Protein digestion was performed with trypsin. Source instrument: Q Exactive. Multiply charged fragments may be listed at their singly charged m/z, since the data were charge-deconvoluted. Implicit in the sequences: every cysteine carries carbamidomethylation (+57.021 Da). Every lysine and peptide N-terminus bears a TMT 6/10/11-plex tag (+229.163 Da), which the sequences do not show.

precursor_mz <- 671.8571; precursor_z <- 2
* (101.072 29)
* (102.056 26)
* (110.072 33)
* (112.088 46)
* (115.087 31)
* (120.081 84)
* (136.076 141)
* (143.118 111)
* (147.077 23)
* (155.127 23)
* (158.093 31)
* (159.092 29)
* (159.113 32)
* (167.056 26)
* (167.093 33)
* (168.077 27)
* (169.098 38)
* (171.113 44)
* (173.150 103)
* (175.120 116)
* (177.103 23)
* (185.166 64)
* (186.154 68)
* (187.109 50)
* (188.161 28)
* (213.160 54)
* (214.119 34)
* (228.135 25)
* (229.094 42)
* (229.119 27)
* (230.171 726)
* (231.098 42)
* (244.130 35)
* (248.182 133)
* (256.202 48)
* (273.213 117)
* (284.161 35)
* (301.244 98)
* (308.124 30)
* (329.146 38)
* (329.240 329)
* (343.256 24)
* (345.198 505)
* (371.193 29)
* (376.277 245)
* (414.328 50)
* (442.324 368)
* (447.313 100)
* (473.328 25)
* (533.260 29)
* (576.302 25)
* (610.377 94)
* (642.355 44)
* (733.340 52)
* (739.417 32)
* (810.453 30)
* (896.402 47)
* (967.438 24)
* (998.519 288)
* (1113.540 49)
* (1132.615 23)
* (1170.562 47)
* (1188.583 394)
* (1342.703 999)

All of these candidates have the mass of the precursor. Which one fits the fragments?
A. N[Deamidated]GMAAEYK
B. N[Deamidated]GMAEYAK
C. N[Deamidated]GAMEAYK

Answer: B, N[Deamidated]GMAEYAK. Tally of matched b and y ions: 7 for A, 11 for B and 7 for C.

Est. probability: 99%
Peaks accounted for: 376.277 y1; 447.313 y2; 610.377 y3; 739.417 y4; 810.453 y5; 998.519 y7; 345.198 b1; 533.260 b3; 733.340 b5; 896.402 b6; 967.438 b7; 1342.703 precursor; 102.056 imm. E; 136.076 imm. Y; 230.171 intact tag